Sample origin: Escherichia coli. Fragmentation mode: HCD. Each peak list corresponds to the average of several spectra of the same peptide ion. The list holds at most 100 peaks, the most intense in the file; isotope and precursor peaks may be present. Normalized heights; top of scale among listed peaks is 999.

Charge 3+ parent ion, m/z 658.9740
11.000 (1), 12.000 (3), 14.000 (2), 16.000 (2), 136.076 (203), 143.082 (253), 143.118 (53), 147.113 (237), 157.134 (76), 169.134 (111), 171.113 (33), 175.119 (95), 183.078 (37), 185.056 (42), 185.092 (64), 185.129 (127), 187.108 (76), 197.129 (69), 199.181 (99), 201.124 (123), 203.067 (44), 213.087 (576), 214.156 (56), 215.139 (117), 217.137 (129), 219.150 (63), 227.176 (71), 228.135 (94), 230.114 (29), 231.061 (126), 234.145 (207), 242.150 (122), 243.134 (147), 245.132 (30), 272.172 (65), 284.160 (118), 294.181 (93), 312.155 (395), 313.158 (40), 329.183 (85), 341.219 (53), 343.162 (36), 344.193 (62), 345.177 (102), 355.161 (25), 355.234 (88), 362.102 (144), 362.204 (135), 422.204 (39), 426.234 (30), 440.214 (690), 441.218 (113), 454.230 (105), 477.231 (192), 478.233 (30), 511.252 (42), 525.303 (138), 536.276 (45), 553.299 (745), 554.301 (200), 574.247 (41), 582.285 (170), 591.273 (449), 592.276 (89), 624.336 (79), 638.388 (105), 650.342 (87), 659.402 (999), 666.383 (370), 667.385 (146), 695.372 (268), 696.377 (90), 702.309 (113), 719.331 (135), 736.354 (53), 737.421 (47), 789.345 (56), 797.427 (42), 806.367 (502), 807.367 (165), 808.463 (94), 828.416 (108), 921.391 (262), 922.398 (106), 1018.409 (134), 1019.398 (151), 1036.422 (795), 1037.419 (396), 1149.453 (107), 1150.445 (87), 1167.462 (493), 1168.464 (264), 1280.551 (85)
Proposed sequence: AAPDVQLLMN(deam)DSQNDQSK
How sure: very high
Lower-ranked matches: none
Modified residues: deamidation on N10
Share of listed intensity explained: 76%
Bond coverage: 15 of 17
From protein: D-galactose/methyl-galactoside binding periplasmic protein MglB (mglB, P0AEE5)
Residues: 53-70
Order taken from the database: P3-D4
Assignments: [(1036.42, "y9"), (553.30, "int PDVQL"), (440.21, "int PDVQ"), (213.09, "int PD"), (806.37, "y7"), (1167.46, "y10"), (591.27, "y5"), (1037.42, "y9 isotope"), (312.16, "int PDV"), (666.38, "int PDVQLL"), (695.37, "b7"), (1168.46, "y10 isotope"), (921.39, "y8"), (143.08, "b2"), (147.11, "y1"), (234.15, "y2"), (554.30, "a6"), (477.23, "y4"), (582.29, "b6"), (807.37, "y7 isotope"), (1019.40, "y9-NH3"), (667.39, "a7"), (362.10, "int MN(deam)D"), (719.33, "y6"), (362.20, "y3"), (1018.41, "y9-H2O"), (217.14, "int LM-CO"), (231.06, "int N(deam)D"), (242.15, "int QL"), (441.22, "int PDVQ isotope"), (702.31, "y6-NH3"), (1149.45, "y10-H2O"), (922.40, "y8 isotope"), (454.23, "b5"), (345.18, "y3-NH3"), (199.18, "int LL-CO"), (228.14, "int VQ"), (808.46, "b8"), (696.38, "b7 isotope"), (592.28, "y5 isotope"), (355.23, "int QLL"), (1150.45, "y10-H2O isotope"), (1280.55, "y11"), (227.18, "int LL"), (185.09, "int PD-CO"), (344.19, "y3-H2O"), (214.16, "int QL-CO"), (789.35, "y7-NH3"), (341.22, "int VQL"), (203.07, "int DS"), (185.06, "int DS-H2O"), (574.25, "y5-NH3"), (313.16, "int PDV isotope"), (343.16, "int DVQ"), (245.13, "int LM"), (478.23, "y4 isotope"), (426.23, "a5"), (230.11, "y4-H2O++"), (355.16, "b4")]